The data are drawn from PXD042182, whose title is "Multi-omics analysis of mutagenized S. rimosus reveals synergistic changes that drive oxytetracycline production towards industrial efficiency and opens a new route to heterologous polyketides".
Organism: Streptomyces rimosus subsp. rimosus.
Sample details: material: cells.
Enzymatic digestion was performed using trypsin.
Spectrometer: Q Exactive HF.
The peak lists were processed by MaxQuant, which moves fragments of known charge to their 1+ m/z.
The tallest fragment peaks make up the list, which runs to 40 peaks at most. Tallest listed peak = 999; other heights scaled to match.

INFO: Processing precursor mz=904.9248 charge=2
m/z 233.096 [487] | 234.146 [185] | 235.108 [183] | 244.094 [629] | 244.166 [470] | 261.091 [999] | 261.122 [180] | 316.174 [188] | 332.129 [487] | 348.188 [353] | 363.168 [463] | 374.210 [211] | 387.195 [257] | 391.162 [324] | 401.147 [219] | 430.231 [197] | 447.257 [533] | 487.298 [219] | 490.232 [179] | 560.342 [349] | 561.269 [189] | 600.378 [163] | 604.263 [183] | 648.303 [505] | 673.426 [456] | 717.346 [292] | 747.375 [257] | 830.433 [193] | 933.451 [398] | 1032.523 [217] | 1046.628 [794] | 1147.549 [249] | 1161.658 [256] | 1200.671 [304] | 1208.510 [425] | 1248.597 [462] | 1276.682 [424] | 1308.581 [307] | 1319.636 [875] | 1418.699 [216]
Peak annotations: y12 (1319.636), b3 (244.094), y6 (648.303), y2 (244.166), a4 (363.168), b12 (1248.597), y8 (933.451), b4 (391.162), y7 (747.375), y10 (1147.549), y9 (1032.523), y13 (1418.699), y4 (430.231), b6 (561.269), b5 (490.232)
Best candidate: GADFVATDVWVSMGEPK
Posterior probability: 0.90
Competing matches: none close
Modifications: none
Error: -5.5 ppm
Intensity explained: 39%
Bond coverage: 12 of 16
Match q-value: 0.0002
Source protein: Ornithine carbamoyltransferase (argF, A0ABY3YWB8)
Species: Streptomyces rimosus
Order not shown by the fragments: G1-D3, G14-E15, P16-K17